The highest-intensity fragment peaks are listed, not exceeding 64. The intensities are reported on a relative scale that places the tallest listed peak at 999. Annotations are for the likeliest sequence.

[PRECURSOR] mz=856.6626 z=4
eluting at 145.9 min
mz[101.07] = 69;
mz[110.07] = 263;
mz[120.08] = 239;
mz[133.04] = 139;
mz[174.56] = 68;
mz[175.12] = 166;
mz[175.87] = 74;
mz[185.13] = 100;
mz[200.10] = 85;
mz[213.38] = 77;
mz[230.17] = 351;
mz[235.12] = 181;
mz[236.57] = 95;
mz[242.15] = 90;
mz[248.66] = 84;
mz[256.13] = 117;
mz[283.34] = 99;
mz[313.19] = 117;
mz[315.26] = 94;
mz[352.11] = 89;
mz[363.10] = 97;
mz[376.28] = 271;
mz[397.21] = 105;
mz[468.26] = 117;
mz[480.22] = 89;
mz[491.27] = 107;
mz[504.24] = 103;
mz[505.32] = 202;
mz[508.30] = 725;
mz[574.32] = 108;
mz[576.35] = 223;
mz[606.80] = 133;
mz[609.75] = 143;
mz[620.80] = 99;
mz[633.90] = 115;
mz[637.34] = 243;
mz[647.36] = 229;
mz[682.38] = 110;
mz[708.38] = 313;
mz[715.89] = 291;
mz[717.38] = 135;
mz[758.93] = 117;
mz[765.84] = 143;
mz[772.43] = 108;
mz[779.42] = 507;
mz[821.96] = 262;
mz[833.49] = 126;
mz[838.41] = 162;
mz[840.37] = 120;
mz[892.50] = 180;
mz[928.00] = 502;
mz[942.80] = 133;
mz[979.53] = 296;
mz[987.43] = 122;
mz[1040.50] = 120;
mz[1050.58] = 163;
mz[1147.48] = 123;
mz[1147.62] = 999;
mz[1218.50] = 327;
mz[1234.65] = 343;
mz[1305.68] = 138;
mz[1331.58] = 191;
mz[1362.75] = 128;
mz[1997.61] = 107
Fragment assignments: {"y1+": 175.12, "y4+": 508.30, "y5+": 637.34, "y6+": 708.38, "y7+": 779.42, "y8+": 892.50, "y9+": 979.53, "y10+": 1050.58, "y11+": 1147.62, "y11++": 574.32, "y12+": 1234.65, "y13+": 1305.68, "b7+": 840.37, "b8+": 987.43, "b9+": 1147.48, "b10+": 1218.50, "b10++": 609.75, "b11+": 1331.58, "b13++": 765.84, "y4-NH3+": 491.27, "internal AL": 185.13, "internal QA": 200.10, "internal PH": 235.12, "internal LQ": 242.15, "internal ASP": 256.13, "internal ALQ": 313.19, "internal DSC(+57.02)": 363.10, "internal DNLH": 480.22, "imm. Q": 101.07, "imm. H": 110.07, "imm. F": 120.08, "imm. C(cam)": 133.04}
Proposed sequence: LDNLHSC(+57.02)FC(+57.02)ALQALIDSC(+57.02)ASPASLAAEPHVR, very strong
Modifications: carbamidomethylation on C7, carbamidomethylation on C9 and carbamidomethylation on C18; Theoretical neutral mass: 3422.6170 Da; Precursor mass error: +1.3 ppm; Explained intensity: 59%; Cleavages seen: 17 of 30; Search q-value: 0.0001; Measured neutral mass: 3422.621 Da

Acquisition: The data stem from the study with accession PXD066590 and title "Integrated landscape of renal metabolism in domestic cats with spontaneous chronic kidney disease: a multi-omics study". Sample from Felis catus. Conditions of this sample: material: kidney medulla. Peptides were produced with trypsin as the protease. Spectra from Orbitrap Fusion Lumos.